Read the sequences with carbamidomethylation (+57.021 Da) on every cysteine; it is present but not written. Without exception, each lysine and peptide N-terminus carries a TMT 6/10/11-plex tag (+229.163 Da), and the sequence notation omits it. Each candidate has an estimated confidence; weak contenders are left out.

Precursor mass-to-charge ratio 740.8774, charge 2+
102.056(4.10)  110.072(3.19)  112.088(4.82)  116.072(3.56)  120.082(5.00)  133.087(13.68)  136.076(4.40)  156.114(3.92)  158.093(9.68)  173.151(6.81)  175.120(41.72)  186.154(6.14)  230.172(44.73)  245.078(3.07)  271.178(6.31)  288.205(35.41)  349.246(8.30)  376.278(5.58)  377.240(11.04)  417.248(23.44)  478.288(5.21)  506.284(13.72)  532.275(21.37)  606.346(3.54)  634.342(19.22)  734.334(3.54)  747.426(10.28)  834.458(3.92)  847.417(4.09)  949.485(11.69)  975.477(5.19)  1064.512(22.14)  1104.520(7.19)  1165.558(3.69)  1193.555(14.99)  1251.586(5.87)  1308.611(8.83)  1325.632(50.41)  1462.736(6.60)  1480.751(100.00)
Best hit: FEQLSDDELR (very high)
PTMs: only the fixed ones
Monoisotopic mass: 1479.7408 Da
Explained intensity: 79%
Backbone bonds with an ion: 9 of 9
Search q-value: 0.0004
Neutral mass: 1479.740 Da
Order not fixed by the main ion series: none
Fragment matches: precursor 1480.751; cleaved tag 230.172; y1 175.120; y2 288.205; y3 417.248; b7 1064.512; y4 532.275; b3 634.342; b8 1193.555; b2 506.284; b6 949.485; b1 377.240; b4 747.426; y1-NH3 158.093; a1 349.246; y9 1104.520; y2-NH3 271.178; a2 478.288; y8 975.477; immonium F 120.082; immonium R-NH3 112.088; immonium E 102.056; y7 847.417; b5 834.458; a8 1165.558; a3 606.346; y6 734.334; DE internal 245.078

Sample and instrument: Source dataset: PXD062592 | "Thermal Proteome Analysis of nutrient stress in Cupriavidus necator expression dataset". This sample is of Cupriavidus necator H16 origin. Experimental condition: strain: H16; material: cells. Proteins were subjected to digestion with trypsin. MS used: Q Exactive. Fragment m/z values are singly charged equivalents where a charge could be assigned, and as recorded otherwise.